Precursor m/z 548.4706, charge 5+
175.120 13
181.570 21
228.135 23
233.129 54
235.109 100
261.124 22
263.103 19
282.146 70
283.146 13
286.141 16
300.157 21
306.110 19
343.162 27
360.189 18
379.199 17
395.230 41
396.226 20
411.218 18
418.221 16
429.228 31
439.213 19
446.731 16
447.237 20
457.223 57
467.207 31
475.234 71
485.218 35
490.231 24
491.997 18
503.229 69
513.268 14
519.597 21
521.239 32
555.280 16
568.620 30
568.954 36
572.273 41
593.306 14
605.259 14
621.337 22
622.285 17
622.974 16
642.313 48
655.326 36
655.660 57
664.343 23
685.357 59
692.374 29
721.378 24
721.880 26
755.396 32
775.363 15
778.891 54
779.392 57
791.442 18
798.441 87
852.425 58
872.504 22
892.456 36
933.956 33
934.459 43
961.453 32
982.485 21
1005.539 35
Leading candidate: DFGK[Acetyl]DK[Acetyl]PYFDAEHVIHISHGWR [85%]
Modifications: acetylation on K4 and acetylation on K6; Formula: C127H176N34O35; Monoisotopic mass: 2737.3037 Da; Precursor error: +4.7 ppm; Intensity explained: 47%; Bond coverage: 16 of 21; Protein match: Glycerol-1-phosphate phosphohydrolase 1 (GPP1, P41277); Order not fixed by the main ion series: D1-F2, G3-K4, A11-E12, H13-V14, G20-W21
Ion assignments:
175.120,y1
235.109,a2
263.103,b2
343.162,int. GK[Acetyl]D
418.221,y3
446.731,y7(2+)
490.231,b4
513.268,int. GK[Acetyl]DK[Acetyl]
519.597,y13(3+)
555.280,y4
568.620,y14(3+)
568.954,y14(3+) 13C
605.259,b5
621.337,y10(2+)
622.974,y15(3+)
642.313,y5
655.326,y16(3+)
655.660,y16(3+) 13C
721.378,y12(2+)
721.880,y12(2+) 13C
755.396,y6
775.363,b6
778.891,y13(2+)
779.392,y13(2+) 13C
852.425,y14(2+)
892.456,y7
933.956,y15(2+)
934.459,y15(2+) 13C
982.485,y16(2+)
1005.539,y8

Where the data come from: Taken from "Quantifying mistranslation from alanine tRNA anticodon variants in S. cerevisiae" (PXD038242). The specimen is from Saccharomyces cerevisiae. Sample details: material: cells; medium: medium lacking leucine and uracil. The proteins had been digested by trypsin. Instrument: Orbitrap Eclipse, HCD.